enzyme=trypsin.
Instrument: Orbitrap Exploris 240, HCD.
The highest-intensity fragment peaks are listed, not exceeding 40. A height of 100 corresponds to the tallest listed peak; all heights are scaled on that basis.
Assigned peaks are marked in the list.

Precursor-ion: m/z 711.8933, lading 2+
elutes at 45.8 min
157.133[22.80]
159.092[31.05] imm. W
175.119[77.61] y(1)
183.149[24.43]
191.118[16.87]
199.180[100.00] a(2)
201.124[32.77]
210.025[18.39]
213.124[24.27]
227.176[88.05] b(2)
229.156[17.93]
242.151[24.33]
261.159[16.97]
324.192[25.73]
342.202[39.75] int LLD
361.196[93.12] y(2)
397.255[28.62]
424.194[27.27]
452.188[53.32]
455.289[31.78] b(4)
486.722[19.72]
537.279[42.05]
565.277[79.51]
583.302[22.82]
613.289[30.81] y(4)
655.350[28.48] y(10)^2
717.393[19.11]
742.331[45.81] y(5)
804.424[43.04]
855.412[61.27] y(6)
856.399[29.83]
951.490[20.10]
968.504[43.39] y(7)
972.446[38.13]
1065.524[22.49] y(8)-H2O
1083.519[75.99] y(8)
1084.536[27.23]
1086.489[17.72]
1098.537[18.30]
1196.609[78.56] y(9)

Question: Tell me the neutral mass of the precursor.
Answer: Neutral mass = 2 × (m/z − 1.00728) = 1421.772 Da.

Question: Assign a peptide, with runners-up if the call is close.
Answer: ILLDILEHDWR
Est. probability: 99%
Competing matches: n/a

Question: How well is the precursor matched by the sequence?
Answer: Theoretical m/z 711.8906; mass error +3.8 ppm.

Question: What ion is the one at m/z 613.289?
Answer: Peak at m/z 613.289, assigned y(4): the last 4 residues (HDWR), charge 1+.

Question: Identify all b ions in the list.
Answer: b2 and b4.